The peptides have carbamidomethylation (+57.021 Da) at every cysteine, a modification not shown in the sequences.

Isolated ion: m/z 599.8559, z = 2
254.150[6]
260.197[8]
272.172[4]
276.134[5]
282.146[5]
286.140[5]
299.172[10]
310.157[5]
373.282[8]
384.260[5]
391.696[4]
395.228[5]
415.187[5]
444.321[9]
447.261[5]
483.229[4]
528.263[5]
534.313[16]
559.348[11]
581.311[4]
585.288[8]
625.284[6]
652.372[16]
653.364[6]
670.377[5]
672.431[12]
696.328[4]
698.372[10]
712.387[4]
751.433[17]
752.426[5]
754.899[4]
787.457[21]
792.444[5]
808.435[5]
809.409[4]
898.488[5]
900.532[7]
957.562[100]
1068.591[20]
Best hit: LQGLDIDALLK
Conf.: 99%
Molecular formula: C54H95N13O17; Calculated monoisotopic mass: 1197.6969 Da; Precursor error: +0.3 ppm; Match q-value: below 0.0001; Observed mass: 1197.697 Da; Stretches of unproven order: L1-Q2, L10-K11
Annotated peaks:
ion	m/z
y2	260.197
y3	373.282
y4	444.321
y5	559.348
y6	672.431
y7	787.457
y9	957.562
b3	299.172
y10-17	1068.591
y10-18^2	534.313
b3-17	282.146
b4-17	395.228
b8-17	809.409
GLD internal	286.140

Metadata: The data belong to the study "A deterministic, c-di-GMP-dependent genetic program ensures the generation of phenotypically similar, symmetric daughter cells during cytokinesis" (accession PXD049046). Source organism: Myxococcus xanthus. The sample: material: cells; treatment: biotin 100 µM and cephalexin 35 µg/ml; time: 4 h; medium: 1% CTT liquid medium; extract: streptavidin enrichment of biotinylated proteins, on-bead tryptic digest. Proteins were subjected to digestion with trypsin. Instrument used: Orbitrap Exploris 480. Fragmentation used: HCD.